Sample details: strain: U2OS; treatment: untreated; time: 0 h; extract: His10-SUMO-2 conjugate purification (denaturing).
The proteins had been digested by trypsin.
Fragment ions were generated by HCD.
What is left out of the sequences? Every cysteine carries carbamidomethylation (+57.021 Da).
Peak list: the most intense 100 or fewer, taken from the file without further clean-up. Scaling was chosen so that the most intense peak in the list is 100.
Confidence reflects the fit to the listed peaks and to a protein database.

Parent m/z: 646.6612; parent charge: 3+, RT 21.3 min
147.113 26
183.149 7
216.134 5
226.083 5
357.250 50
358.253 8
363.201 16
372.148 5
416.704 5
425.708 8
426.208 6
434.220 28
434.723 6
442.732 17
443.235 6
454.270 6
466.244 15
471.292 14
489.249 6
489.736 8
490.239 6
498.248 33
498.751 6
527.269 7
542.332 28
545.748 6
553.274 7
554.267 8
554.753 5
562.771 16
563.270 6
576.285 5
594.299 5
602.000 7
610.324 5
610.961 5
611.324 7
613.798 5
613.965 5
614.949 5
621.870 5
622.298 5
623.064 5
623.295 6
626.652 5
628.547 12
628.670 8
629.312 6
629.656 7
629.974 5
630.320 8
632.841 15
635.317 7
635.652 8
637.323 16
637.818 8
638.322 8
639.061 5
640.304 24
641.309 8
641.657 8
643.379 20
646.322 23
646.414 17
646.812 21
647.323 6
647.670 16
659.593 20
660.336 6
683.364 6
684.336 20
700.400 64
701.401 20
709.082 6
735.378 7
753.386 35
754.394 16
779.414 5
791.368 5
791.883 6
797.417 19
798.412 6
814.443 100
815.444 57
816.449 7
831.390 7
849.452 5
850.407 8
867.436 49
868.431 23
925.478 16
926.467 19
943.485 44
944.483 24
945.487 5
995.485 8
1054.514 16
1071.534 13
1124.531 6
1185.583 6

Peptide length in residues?
18 amino acid residues.

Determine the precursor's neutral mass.
1936.962 Da, obtained as 3 × (m/z − 1.00728).

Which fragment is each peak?
147.113 = y1+ | 357.250 = y3+ | 471.292 = y4+ | 542.332 = y5+ | 643.379 = y6+ | 700.400 = y7+ | 814.443 = y8+ | 943.485 = y9+ | 1071.534 = y10+ | 1185.583 = y11+ | 466.244 = b4+ | 553.274 = b5+ | 640.304 = b6+ | 753.386 = b7+ | 867.436 = b8+ | 434.220 = b8++ | 995.485 = b9+ | 498.248 = b9++ | 1124.531 = b10+ | 562.771 = b10++ | 791.368 = b15++ | 454.270 = y4-NH3+ | 683.364 = y7-NH3+ | 797.417 = y8-NH3+ | 925.478 = y9-H2O+ | 926.467 = y9-NH3+ | 1054.514 = y10-NH3+ | 527.269 = y10-H2O++ | 622.298 = b6-H2O+ | 735.378 = b7-H2O+ | 850.407 = b8-NH3+ | 425.708 = b8-NH3++ | 489.249 = b9-H2O++ | 489.736 = b9-NH3++ | 831.390 = b16-NH3++ | 358.253 = y3+ isotope | 426.208 = b8-NH3++ isotope | 434.723 = b8++ isotope | 490.239 = b9-NH3++ isotope | 498.751 = b9++ isotope | 563.270 = b10++ isotope | 641.309 = b6+ isotope | 701.401 = y7+ isotope | 754.394 = b7+ isotope | 815.444 = y8+ isotope | 816.449 = y8+ 2nd isotope | 868.431 = b8+ isotope | 944.483 = y9+ isotope | 945.487 = y9+ 2nd isotope

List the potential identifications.
KAEHSSINQENGTANPIK, high

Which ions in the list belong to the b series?
b4, b5, b6, b7, b8, b9, b10 and b15.

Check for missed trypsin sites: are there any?
1 altogether: after K1.